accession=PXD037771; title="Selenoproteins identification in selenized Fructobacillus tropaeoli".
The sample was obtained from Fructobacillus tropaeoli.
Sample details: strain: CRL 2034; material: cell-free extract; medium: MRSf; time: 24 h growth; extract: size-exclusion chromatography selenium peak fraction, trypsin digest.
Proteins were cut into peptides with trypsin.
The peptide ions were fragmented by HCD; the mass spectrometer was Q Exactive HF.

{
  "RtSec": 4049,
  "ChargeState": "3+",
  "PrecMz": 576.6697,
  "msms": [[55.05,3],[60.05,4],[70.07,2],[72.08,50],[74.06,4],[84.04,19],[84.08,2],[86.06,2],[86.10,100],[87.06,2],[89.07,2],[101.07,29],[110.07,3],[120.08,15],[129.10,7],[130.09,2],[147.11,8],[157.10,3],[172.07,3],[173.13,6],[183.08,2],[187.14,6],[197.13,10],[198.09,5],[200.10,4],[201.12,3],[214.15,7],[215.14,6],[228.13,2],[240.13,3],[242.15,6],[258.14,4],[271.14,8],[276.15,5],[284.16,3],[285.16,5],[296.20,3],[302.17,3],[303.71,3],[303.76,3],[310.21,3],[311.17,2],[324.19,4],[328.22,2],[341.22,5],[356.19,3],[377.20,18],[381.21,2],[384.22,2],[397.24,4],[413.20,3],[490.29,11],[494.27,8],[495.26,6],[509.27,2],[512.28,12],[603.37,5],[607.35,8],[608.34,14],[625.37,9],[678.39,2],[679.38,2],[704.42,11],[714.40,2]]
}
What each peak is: y1 +K (147.11), y1^2 (74.06), y2 +E (276.15), y3 +T (377.20), y4 +L (490.29), y5 +L (603.37), y6 +T (704.42), b2 +QL (242.15), b3 +V (341.22), b5 +GN (512.28), b6 +L (625.37), y1-H2O (129.10), y1-NH3 (130.09), y2-H2O (258.14), b3-NH3 (324.19), b4-NH3 (381.21), b5-H2O (494.27), b5-NH3 (495.26), b6-H2O (607.35), b6-NH3 (608.34), b7-H2O (678.39), b7-NH3 (679.38), a1 (101.07), a2 (214.15), internal VG (157.10), internal GN (172.07), internal SL-CO (173.13), internal LT-CO (187.14), internal LT-H2O (197.13), internal AQ (200.10), internal SL (201.12), internal LT (215.14), internal NL (228.13), internal VGN (271.14), internal SLT-H2O (284.16), internal GNL (285.16), internal SLT (302.17), internal LTL-H2O (310.21), internal LTL (328.22), internal GNLA (356.19), internal LVGN (384.22), imm S (60.05), imm V (72.08), imm E-H2O (84.04), imm K-NH3 (84.08), imm L/I (86.10), imm N (87.06)
Shortlist:
#1 QLVGNLAQSLTLLTEK [0.99]
Elemental formula: C76H134N20O25; Theoretical neutral mass: 1726.9829 Da; Mass error: +2.5 ppm; Share of listed intensity explained: 88%; Bond coverage: 10 of 15; Precursor neutral mass: 1726.987 Da; Order taken from the database: Q1-L2, G4-N5, A7-L10